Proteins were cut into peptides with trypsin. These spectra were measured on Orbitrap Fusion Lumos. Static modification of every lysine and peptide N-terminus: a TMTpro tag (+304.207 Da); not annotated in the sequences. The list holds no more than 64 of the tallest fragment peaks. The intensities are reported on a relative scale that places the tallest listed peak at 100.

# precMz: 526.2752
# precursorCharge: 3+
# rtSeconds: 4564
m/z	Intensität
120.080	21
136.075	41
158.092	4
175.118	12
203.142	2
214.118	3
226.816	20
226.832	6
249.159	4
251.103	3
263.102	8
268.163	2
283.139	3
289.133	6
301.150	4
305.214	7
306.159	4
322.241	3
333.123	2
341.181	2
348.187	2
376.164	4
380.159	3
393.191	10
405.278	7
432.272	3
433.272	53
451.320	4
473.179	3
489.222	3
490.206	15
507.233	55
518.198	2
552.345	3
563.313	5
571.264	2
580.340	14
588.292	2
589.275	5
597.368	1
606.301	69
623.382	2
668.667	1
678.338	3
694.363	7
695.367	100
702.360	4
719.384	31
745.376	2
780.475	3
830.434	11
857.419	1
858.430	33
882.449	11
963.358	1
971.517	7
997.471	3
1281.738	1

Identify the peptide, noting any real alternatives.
{"QFDYLVNSMR": "99%"}

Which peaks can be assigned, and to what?
m/z 120.080: imm F
m/z 136.075: imm Y
m/z 158.092: y1-NH3
m/z 175.118: y1
m/z 214.118: internal VN
m/z 263.102: internal FD
m/z 283.139: internal VNS-H2O
m/z 289.133: y2-NH3
m/z 301.150: internal VNS
m/z 305.214: whole tag
m/z 306.159: y2
m/z 333.123: internal NSM
m/z 376.164: y3-NH3
m/z 393.191: y3
m/z 405.278: a1
m/z 433.272: b1
m/z 489.222: y4-H2O
m/z 490.206: y4-NH3
m/z 507.233: y4
m/z 552.345: a2
m/z 563.313: b2-NH3
m/z 580.340: b2
m/z 588.292: y5-H2O
m/z 589.275: y5-NH3
m/z 606.301: y5
m/z 678.338: b3-NH3
m/z 695.367: b3
m/z 702.360: y6-NH3
m/z 719.384: y6
m/z 830.434: a4
m/z 858.430: b4
m/z 882.449: y7
m/z 971.517: b5
m/z 997.471: y8

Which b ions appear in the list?
b1, b2, b3, b4 and b5.

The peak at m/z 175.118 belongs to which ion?
The peak at m/z 175.118 is assigned to y1, which represents the last residue (R), charge 1+.

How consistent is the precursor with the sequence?
The calculated m/z comes out at 526.2753, for an error of -0.1 ppm.